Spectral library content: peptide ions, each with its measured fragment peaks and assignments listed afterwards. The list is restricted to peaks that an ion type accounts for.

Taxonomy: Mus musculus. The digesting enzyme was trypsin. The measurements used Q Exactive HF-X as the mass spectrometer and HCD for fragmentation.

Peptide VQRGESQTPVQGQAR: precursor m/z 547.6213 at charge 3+
169.134 29 int PV-CO
175.119 32 y1
197.129 13 int PV
216.098 4 int SQ
228.135 6 b2
246.155 5 y2
325.189 6 int PVQ
378.212 30 y7++
393.197 5 b7++
431.236 36 y4
559.295 68 y5
657.329 11 b6
658.361 29 y6
698.846 11 y13-NH3++
755.416 100 y7
785.390 27 b7
856.459 8 y8
858.444 16 a8
868.429 13 b8-H2O
886.438 24 b8
Confidence: 99%

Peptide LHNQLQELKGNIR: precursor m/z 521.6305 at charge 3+
110.072 67 imm. H
175.119 41 y1
223.156 36 a2
243.109 42 int NQ
251.150 94 b2
350.727 15 y6++
356.195 14 int NQL
365.190 8 b3
380.167 8 int HNQ
459.268 100 y4
483.936 81 y12+++
493.252 25 b4
587.363 69 y5
606.335 16 b5
648.358 13 y11-NH3++
656.870 61 y11++
700.447 32 y6
725.402 11 y12++
829.490 33 y7
939.533 5 y8-H2O
940.524 6 y8-NH3
957.547 30 y8
976.517 3 b8
1070.629 16 y9
Confidence: 99%